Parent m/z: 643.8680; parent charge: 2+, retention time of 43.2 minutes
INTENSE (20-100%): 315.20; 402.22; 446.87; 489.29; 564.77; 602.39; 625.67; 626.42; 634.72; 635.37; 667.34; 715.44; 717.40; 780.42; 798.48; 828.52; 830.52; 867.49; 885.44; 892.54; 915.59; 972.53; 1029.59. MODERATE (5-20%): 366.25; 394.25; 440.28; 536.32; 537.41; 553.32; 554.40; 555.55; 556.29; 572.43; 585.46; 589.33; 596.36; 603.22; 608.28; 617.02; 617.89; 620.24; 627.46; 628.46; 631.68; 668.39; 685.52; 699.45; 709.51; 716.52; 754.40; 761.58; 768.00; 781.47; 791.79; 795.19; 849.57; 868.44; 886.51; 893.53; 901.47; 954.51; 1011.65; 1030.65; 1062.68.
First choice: ASVNSLLLSSPAK, probability 99%
Mods: none; Formula: C56H99N15O19; Calculated monoisotopic mass: 1285.7242 Da; Precursor error: -2.1 ppm; Intensity explained: 54%; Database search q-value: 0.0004; Order not fixed by the main ion series: A1-V3, P11-K13
Labelled peaks: 315.20 -> y3, 402.22 -> y4, 489.29 -> y5, 602.39 -> y6, 715.44 -> y7, 828.52 -> y8, 915.59 -> y9, 1029.59 -> y10, 572.43 -> b6, 685.52 -> b7, 798.48 -> b8, 885.44 -> b9, 972.53 -> b10, 1011.65 -> y10-18, 667.34 -> b7-18, 780.42 -> b8-18, 867.49 -> b9-18, 954.51 -> b10-18, 634.72 -> p-18^2, 603.22 -> y6 iso1, 716.52 -> y7 iso1, 886.51 -> b9 iso1, 1030.65 -> y10 iso1

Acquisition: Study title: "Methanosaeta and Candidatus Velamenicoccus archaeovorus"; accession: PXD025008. Conditions of this sample: run type: fraction series; organism: Methanosaeta and Candidatus Velamenicoccus archaeovorus (enrichment culture); material: cells; medium: methanogenic medium with limonene as carbon source; extract: 10 000 S pellet (10kS cells); fraction: gel slice 01. Protease: trypsin. Recorded with CID fragmentation (instrument: LTQ Orbitrap Velos). The fragment scans are low resolution (about ±0.5 m/z).